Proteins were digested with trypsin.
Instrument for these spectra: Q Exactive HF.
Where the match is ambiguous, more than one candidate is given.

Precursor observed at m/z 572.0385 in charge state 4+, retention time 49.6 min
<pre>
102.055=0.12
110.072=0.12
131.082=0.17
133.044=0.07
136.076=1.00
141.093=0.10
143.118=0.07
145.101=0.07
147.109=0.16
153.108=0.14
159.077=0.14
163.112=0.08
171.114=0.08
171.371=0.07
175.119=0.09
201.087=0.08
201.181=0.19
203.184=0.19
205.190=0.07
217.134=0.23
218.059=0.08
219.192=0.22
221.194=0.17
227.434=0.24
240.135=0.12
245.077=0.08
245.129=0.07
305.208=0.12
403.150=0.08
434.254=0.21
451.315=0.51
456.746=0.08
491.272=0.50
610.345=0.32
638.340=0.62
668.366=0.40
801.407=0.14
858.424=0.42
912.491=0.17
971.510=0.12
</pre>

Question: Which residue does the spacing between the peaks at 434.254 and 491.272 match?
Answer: The step is 57.018; glycine (G) has residue mass 57.021 and matches it.

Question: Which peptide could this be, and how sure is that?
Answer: [+304.2054]-EGFYGLSAEDPFGC[+57.0215]K[+304.2054] (prob. 0.99)

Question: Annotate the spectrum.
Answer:
136.076 → imm. Y
638.340 → b3
451.315 → y1
491.272 → b2
858.424 → b5
668.366 → y3
610.345 → a3
217.134 → internal PF-CO
434.254 → b1
912.491 → y5
131.082 → internal SA-CO
159.077 → internal SA
801.407 → b4
102.055 → imm. E
305.208 → tag ion
971.510 → b6
456.746 → y5^2
201.087 → internal AE
245.077 → internal ED
218.059 → internal GC[+57.0215]
245.129 → internal PF
133.044 → imm. C(cam)

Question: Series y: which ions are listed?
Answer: y1, y3 and y5.

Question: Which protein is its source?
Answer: Laminin subunit beta-1 (LAMB1, A0A452G4X2), residues 498 to 512 (other genes whose proteins hold it: 3).